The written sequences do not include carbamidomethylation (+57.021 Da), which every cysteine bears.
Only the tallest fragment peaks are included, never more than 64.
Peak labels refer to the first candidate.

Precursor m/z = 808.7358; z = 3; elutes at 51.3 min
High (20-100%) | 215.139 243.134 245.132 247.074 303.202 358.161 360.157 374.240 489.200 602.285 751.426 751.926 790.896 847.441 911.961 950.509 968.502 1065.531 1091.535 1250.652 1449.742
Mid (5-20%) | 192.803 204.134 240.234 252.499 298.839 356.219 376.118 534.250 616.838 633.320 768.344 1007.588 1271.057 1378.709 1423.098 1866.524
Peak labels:
y3 +GVK 303.202
y4 +A 374.240
y8 950.509
y9 +D 1065.531
y11 +GK 1250.652
y12 +Q 1378.709
y13 +A 1449.742
y14++ +M 790.896
y15++ +L 847.441
y16++ +E 911.961
y17++ +L 968.502
y19++ +DM 1091.535
b2 +LE 243.134
b3 +D 358.161
b4 +M 489.200
b5 +L 602.285
a2 215.139
ML internal 245.132
DM internal 247.074
LEL internal 356.219
DML internal 360.157
EDM internal 376.118
First choice: LEDMLELMAQGKDWYNLAGVK (prob. 0.99)
Modifications: none
Formula: C108H170N26O33S2
Explained intensity: 74%
Bonds covered: 13 of 20
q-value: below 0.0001
From protein: Putative lipid-binding protein (CTHT_0056130, G0SC68)
Protein positions: 672-692
Organism: Chaetomium thermophilum
Precursor neutral mass: 2423.186 Da
Order not fixed by the main ion series: L1-E2, G11-K12, W14-L17, G19-K21

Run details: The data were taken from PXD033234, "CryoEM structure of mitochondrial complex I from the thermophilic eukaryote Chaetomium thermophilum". The sample is from Thermochaetoides thermophila. Sample conditions: material: purified mitochondrial complex I. Digest: trypsin. Spectra were acquired by HCD fragmentation; the instrument was Orbitrap Fusion Lumos.